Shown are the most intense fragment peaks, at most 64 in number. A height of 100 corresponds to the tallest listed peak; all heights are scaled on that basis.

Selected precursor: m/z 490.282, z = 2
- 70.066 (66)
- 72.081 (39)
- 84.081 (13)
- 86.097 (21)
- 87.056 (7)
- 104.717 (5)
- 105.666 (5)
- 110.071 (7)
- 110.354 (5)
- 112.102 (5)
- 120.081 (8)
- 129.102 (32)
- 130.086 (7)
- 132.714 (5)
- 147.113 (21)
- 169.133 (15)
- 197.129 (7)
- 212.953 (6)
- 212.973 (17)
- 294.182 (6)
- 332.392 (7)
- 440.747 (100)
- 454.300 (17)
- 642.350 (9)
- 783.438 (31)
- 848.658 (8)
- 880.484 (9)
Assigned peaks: y1+ 147.113, y4+ 454.300, y7+ 783.438, y8+ 880.484, y8++ 440.747, b2+ 197.129, y1-H2O+ 129.102, y1-NH3+ 130.086, a2+ 169.133, imm. P 70.066, imm. V 72.081, imm. K-NH3 84.081, imm. L/I 86.097, imm. N 87.056
Peptide: VPSQNPPIK (98%)
Calculated monoisotopic mass: 978.5498 Da
Intensity explained: 81%
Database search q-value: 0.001
Protein: Dedicator of cytokinesis 8 (DOCK8, E1BNA6)
Protein positions: 733-741
Protein's organism: Bos taurus
Observed mass: 978.549 Da

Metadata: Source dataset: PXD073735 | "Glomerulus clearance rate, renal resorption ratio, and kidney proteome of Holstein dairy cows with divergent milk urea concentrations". Sampled organism(s): Bos taurus. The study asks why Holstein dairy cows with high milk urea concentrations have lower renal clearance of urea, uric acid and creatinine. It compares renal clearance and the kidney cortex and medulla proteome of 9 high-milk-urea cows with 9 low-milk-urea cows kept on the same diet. Recorded for this sample: strain: German Holstein; material: kidney cortex and medulla; medium: total mixed ration, 15% crude protein. Proteolytic enzyme: trypsin. Measured on Q Exactive HF.